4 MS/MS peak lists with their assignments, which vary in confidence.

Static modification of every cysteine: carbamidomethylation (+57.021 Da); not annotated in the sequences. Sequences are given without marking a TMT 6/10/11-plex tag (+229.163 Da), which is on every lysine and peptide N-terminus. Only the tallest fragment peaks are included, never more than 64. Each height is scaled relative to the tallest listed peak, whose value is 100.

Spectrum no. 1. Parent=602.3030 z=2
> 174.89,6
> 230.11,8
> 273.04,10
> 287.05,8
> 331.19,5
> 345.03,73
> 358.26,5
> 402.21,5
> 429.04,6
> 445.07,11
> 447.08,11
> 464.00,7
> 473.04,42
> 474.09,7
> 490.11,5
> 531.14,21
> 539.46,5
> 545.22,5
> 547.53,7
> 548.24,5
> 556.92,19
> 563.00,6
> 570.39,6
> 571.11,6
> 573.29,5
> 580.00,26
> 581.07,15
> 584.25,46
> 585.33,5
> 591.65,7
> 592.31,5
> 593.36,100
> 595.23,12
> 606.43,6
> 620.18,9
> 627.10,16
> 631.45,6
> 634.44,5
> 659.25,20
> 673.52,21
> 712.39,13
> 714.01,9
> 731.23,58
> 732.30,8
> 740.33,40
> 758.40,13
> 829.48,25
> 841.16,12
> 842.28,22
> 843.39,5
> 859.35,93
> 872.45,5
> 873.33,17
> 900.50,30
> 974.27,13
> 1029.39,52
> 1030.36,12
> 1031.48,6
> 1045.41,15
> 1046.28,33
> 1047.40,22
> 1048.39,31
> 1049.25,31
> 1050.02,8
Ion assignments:
ion	m/z
y1	174.89
y3	464.00
y6	731.23
y7	859.35
b1	345.03
b2	473.04
b3	570.39
b4	627.10
b5	740.33
b6	900.50
b7	1029.39
y2-NH3	287.05
y3-NH3	447.08
y7-NH3	842.28
a2	445.07
prec-H2O 2+	593.36
b2 iso1	474.09
y6 iso1	732.30
y7-NH3 iso1	843.39
b7 iso1	1030.36
Putative peptide: DQPGLCER
Conf.: confident
Calculated mass: 1202.5917 Da | Precursor mass error: -0.2 ppm | Species: Saccharomyces cerevisiae

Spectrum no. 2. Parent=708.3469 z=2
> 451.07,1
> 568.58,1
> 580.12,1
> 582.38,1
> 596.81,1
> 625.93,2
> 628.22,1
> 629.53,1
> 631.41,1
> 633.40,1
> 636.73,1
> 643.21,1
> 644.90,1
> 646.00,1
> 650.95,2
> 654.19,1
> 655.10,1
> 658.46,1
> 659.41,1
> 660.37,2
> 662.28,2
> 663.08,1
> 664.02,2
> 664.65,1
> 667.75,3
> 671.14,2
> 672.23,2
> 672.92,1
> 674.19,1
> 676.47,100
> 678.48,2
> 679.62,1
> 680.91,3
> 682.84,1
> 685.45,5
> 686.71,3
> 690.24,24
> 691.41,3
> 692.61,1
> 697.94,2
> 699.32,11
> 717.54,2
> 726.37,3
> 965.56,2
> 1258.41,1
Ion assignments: no assignments
Putative peptide: unidentified

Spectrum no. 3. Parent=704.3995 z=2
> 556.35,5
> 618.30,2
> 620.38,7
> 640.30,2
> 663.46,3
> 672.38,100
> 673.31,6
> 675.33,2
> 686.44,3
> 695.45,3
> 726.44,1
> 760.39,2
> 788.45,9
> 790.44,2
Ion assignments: no assignments
Putative peptide: none found

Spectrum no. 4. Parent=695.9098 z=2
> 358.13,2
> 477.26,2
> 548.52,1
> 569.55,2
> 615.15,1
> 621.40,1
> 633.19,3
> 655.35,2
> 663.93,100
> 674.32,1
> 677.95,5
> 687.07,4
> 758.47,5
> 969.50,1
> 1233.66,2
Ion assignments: no assignments
Putative peptide: unidentified

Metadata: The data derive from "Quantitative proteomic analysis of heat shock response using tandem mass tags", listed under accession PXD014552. Organism: Saccharomyces cerevisiae. Fragment masses are of low resolution, good to about 0.5 m/z.